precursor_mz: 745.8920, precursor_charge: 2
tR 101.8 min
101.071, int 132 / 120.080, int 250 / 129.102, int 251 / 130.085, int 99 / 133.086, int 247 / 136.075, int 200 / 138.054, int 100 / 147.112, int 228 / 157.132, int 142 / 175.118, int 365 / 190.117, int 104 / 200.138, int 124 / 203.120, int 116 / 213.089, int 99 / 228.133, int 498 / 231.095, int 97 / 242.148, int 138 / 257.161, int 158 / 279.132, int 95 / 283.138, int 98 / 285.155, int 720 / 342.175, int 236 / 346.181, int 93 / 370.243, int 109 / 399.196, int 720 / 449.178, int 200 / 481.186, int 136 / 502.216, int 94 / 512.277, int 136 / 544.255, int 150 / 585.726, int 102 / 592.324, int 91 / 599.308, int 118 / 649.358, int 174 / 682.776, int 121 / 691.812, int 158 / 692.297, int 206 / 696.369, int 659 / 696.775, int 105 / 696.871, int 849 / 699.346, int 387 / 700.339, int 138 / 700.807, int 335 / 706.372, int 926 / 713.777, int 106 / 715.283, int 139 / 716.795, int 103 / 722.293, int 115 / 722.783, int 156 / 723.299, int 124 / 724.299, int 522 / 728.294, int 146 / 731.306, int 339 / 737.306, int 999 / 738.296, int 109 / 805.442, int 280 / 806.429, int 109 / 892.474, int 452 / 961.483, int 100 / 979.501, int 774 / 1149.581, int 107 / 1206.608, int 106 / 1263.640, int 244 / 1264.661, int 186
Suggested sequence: [+43.0058]-AIGGGLSSVGGGSSTIK
Match confidence: 0.90
Modifications: carbamylation on the N-terminus | Elemental formula: C61H107N19O24 | Precursor error: -2.8 ppm | Intensity explained: 41% | Bond coverage: 11 of 16 | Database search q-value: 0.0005 | Neutral mass: 1489.769 Da | Residues the ladder does not order: A1-I2, G12-I16
Labelled peaks:
| m/z | ion |
|---|---|
| 129.102 | y1-H2O |
| 130.085 | y1-NH3 |
| 147.112 | y1 |
| 200.138 | a2 |
| 228.133 | b2 |
| 257.161 | a3 |
| 285.155 | b3 |
| 342.175 | b4 |
| 399.196 | b5 |
| 512.277 | b6 |
| 592.324 | y6 |
| 599.308 | b7 |
| 649.358 | y7 |
| 706.372 | y8 |
| 805.442 | y9 |
| 892.474 | y10 |
| 961.483 | y11-H2O |
| 979.501 | y11 |
| 1206.608 | y14 |
| 1263.640 | y15 |

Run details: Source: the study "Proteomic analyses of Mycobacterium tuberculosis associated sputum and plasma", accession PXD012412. Species in the dataset: Mycobacterium tuberculosis and Homo sapiens. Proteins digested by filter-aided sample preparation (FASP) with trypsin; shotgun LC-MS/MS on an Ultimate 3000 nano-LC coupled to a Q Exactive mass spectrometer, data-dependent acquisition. Recorded for this sample: extract: FASP tryptic digest. Protein digestion was performed with trypsin. How were the spectra acquired? On Q Exactive, using HCD.